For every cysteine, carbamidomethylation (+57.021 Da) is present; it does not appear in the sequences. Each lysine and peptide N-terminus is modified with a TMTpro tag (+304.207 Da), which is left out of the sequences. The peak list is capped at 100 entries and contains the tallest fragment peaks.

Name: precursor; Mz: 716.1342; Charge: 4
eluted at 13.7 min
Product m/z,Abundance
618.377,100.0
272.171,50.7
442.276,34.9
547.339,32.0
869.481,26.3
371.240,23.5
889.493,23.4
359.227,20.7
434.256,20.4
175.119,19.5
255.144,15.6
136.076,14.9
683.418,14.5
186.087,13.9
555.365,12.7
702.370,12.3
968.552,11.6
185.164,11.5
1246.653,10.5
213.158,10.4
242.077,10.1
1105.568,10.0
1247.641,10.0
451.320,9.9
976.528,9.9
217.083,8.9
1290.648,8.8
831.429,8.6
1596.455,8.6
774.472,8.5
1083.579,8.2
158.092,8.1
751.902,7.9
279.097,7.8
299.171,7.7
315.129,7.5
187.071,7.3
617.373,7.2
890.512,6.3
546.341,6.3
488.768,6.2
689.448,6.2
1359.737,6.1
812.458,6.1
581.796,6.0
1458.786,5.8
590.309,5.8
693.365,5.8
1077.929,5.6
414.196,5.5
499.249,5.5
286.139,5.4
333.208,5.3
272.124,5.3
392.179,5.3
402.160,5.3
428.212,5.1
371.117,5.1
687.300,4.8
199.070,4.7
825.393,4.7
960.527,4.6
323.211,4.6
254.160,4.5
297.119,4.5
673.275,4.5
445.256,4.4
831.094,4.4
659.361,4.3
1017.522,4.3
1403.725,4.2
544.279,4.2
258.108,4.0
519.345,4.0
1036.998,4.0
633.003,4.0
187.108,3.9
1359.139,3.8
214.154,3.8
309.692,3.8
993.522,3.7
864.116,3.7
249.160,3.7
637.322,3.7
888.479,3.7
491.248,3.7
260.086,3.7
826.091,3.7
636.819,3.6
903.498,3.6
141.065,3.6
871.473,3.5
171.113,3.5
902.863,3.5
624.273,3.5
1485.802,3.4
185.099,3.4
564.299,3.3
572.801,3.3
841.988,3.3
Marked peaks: 175.12 is y1 +R | 272.17 is y2 +P | 371.24 is y3 +V | 442.28 is y4 +A | 555.37 is y5 +I | 683.42 is y6 +Q | 812.46 is y7 +E | 869.48 is y8 +G | 968.55 is y9 +V | 1083.58 is y10 +D | 1246.65 is y11 +Y | 1359.74 is y12 +I | 1458.79 is y13 +V | 434.26 is b1 +E | 547.34 is b2 +I | 618.38 is b3 +A | 774.47 is b5 +VG | 889.49 is b6 +D | 976.53 is b7 +S | 1105.57 is b8 +E | 1290.65 is b10 +GQ | 1403.73 is b11 +I | 158.09 is y1-NH3 | 254.16 is y2-H2O | 255.14 is y2-NH3 | 519.35 is a2 | 171.11 is int(AV) | 185.16 is int(IV-CO) | 186.09 is int(GQ) | 187.07 is int(EG) | 199.07 is int(SE-H2O) | 213.16 is int(IV) | 217.08 is int(SE) | 242.08 is int(GDS-H2O) | 258.11 is int(EQ) | 260.09 is int(GDS) | 272.12 is int(VGD) | 279.10 is int(YD) | 286.14 is int(VGE) | 297.12 is int(EGQ-H2O) | 299.17 is int(GQI) | 315.13 is int(EGQ) | 392.18 is int(IYD) | 402.16 is int(SEGQ) | 414.20 is int(VGEQ) | 428.21 is int(EGQI) | 491.25 is int(VIYD) | 136.08 is imm(Y)
Proposed sequence: EIAVGDSEGQIVIYDVGEQIAVPR
ID confidence: confident, 99%
Close rivals: none
PTMs: only the fixed ones; Precursor mass error: -2.3 ppm; Share of listed intensity explained: 70%; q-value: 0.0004; Organism: Homo sapiens; Order taken from the database: V4-G5, G9-Q10

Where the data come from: The sample derives from Homo sapiens. Experimental condition: run type: fraction series; material: spinal cord tissue; extract: high-pH reversed-phase peptide fraction; fraction: 58. Digested with trypsin. Setup: Orbitrap Astral, HCD.